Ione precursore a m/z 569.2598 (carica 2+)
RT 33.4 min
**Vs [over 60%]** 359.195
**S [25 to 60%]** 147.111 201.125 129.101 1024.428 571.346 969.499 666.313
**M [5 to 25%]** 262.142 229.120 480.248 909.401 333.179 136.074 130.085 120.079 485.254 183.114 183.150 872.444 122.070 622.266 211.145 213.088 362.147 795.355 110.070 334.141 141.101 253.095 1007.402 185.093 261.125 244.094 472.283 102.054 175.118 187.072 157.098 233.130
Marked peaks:
y1	147.111
y2	262.142
y3	333.179
y4	480.248
y6	666.313
y7	795.355
y8	909.401
y9	1024.428
b2	229.120
y1-NH3	130.085
y9-NH3	1007.402
a2	201.125
int(EG)	187.072
int(NE)	244.094
int(GEF)	334.141
imm(F)	120.079
Best candidate: IDNEGEFADK
Confidence: very high
Modified residues: none | Monoisotopic mass: 1136.4986 Da | Matched intensity: 44% | Cleavages seen: 8 of 9 | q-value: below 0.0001

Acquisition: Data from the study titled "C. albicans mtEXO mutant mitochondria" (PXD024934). Sample source (organism): Candida albicans. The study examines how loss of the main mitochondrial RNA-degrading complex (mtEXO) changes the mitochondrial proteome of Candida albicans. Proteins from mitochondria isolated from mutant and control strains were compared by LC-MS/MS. The protein sample was treated with trypsin for digestion. Fragmentation: HCD; instrument: LTQ Orbitrap Elite.